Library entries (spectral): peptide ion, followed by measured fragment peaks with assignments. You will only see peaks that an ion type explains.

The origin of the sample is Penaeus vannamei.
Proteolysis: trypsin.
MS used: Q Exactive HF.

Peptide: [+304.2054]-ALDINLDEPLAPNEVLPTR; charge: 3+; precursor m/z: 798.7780
175.120	176	y1
183.149	336	PL-CO internal
211.144	329	PL internal
212.103	125	PN internal
228.134	124	IN internal
229.118	116	LD internal
245.076	131	DE internal
282.181	207	PLA internal
341.145	190	PNE internal
373.219	354	y3
376.247	278	b1
463.259	155	y8²⁺
486.304	217	y4
489.332	198	b2
585.373	161	y5
604.359	677	b3
717.446	250	b4
828.462	117	y7
831.488	460	b5
925.511	999	y8
944.573	140	b6
996.549	317	y9
1059.597	239	b7
1188.642	371	b8
1206.686	288	y11
P(correct): 0.99

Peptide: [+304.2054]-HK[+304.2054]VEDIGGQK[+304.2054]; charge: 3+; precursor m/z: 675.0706
110.071	699	imm(H)
305.210	680	whole tag
437.788	399	b2²⁺
442.269	608	b1
451.314	575	y1
609.357	999	b5²⁺
665.903	275	b6²⁺
693.417	445	y4
P(correct): 0.99